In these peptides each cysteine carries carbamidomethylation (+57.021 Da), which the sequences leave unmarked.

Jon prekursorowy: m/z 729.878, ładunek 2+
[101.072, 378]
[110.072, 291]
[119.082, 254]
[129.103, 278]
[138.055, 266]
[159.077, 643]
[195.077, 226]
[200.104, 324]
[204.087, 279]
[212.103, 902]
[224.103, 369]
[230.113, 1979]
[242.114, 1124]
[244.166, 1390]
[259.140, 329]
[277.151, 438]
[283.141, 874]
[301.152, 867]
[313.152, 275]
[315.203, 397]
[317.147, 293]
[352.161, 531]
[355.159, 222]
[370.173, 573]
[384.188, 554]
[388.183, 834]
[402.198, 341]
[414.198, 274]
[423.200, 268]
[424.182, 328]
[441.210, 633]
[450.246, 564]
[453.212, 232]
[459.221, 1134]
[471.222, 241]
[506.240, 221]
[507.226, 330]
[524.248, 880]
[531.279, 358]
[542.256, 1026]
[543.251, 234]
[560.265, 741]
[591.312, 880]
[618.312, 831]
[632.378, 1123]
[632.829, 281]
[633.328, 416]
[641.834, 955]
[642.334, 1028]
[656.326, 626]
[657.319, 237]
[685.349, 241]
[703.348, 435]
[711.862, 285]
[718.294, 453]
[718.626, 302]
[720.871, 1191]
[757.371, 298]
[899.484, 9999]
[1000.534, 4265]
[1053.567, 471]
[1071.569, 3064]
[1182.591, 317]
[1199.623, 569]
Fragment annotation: 244.17: y2 +PK, 315.20: y3 +A, 531.28: y5 +SE, 618.31: y6 +S, 899.48: y9 +PAL, 450.25: y9^2, 1000.53: y10 +T, 1071.57: y11 +A, 1199.62: y12 +Q, 159.08: b2 +AS, 388.18: b4 +TQ, 459.22: b5 +A, 560.27: b6 +T, 657.32: b7 +P, 129.10: y1-18, 1053.57: y11-18, 1182.59: y12-17, 591.31: y12-18^2, 641.83: y13-18^2, 642.33: y13-17^2, 685.35: y14-18^2, 242.11: b3-18, 370.17: b4-18, 441.21: b5-18, 542.26: b6-18, 720.87: precursor-18^2, 200.10: internal QA, 212.10: internal TQ-18, 230.11: internal TQ, 283.14: internal TQA-18, 301.15: internal TQA, 317.15: internal STQ, 402.20: internal TQAT, 101.07: Q immonium
Leading candidate: ASTQATPALSSEAPK [0.99]
Protein: Probable NADH dehydrogenase [ubiquinone] iron-sulfur protein 7, mitochondrial (WBGene00304376, A0A8R1Z3U8) | Residues: 17-31 | Precursor neutral mass: 1457.741 Da | Cleavage: one end was not made by the enzyme | Residues whose order the peaks leave open: A1-S2, A8-L9, S11-E12, P14-K15

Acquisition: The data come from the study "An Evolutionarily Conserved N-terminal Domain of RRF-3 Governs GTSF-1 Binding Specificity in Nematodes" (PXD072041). The study's record names Caenorhabditis briggsae and Pristionchus pacificus. Conditions of this sample: material: whole animals (gravid adults); genotype: wild type; treatment: IgG control (rabbit IgG); time: adult; extract: immunoprecipitation. enzyme=trypsin. Peptides were fragmented with HCD and the spectra were recorded on Q Exactive Plus.